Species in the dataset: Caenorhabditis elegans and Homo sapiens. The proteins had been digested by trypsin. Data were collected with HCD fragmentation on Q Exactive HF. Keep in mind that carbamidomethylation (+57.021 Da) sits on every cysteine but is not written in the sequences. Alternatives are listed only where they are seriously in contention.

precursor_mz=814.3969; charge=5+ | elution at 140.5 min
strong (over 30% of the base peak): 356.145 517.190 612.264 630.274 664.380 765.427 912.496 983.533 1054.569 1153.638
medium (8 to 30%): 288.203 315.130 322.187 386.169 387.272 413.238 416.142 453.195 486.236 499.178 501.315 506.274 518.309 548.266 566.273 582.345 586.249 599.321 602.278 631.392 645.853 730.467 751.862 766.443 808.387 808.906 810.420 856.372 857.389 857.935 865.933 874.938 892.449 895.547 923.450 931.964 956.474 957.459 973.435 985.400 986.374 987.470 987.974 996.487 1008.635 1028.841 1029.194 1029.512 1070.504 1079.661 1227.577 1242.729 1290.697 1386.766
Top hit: M[Oxidation]MHTIPEEPVLAHIVSQM[Oxidation]ENESNQHVAAFTYNVLR
Confidence: 0.70
Not ruled out: MM[Oxidation]HTIPEEPVLAHIVSQM[Oxidation]ENESNQHVAAFTYNVLR, probability 0.30
Neutral mass: 4066.948 Da
Explained peaks, assuming the first: 1054.569: y9; 630.274: b5; 612.264: b5-H2O; 1153.638: y10; 983.533: y8; 517.190: b4; 765.427: y6; 356.145: internal PEE; 912.496: y7; 664.380: y5; 501.315: y4; 931.964: y16++; 810.420: y14++; 499.178: b4-H2O; 996.487: y17++; 1290.697: y11; 856.372: b7; 518.309: internal PVLAH; 322.187: internal LAH; 857.935: b15++; 566.273: b5-CH4SO; 631.392: internal PVLAHI; 874.938: y15++; 416.142: b3; 987.974: y17-NH3++; 751.862: b13++; 602.278: a5; 892.449: b16-H2O++; 923.450: y16-NH3++; 453.195: b4-CH4SO; 645.853: y11++; 288.203: y2; 987.470: y17-H2O++; 865.933: y15-H2O++; 387.272: y3; 956.474: b17-H2O++